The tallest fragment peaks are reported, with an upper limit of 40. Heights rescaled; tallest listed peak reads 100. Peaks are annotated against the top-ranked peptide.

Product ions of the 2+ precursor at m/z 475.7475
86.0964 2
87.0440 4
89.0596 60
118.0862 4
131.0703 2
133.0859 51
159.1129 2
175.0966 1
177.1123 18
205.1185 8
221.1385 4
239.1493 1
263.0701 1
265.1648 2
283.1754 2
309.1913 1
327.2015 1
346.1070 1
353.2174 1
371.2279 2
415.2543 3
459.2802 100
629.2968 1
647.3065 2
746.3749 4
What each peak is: 86.0964 -> Imm-L/I, 118.0862 -> y1, 205.1185 -> y2, 629.2968 -> b6-H2O, 647.3065 -> b6, 746.3749 -> b7
Possible peptides:
#1 AVM(ox)DTLVSV (confidence 0.85)
Mods: oxidation on M3; Mass error: +1.5 ppm; Share of listed intensity explained: 7%; Backbone bonds with an ion: 3 of 8; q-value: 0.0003; Protein match: Zinc finger ZZ-type and EF-hand domain-containing protein 1 (ZZEF1, O43149); Location: 931-939; Taxon: Homo sapiens; Neutral mass: 949.480 Da; Residues whose order the peaks leave open: A1-L6

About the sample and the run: The origin of the sample is Homo sapiens. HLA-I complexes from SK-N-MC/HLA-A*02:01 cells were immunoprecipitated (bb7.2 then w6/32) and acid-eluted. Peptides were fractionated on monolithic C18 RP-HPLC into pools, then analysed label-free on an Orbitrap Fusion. Recorded for this sample: run type: fraction series; strain: SK-N-MC expressing HLA-A*02:01; material: cells; health: Ewing sarcoma; treatment: interferon gamma; dose: 100 IU/mL; time: 24 h; extract: HLA class I peptides (bb7.2 immunoprecipitation); fraction: 2. Prep note: protease digestion skipped. Fragmentation was carried out by HCD, with Orbitrap Fusion as the instrument.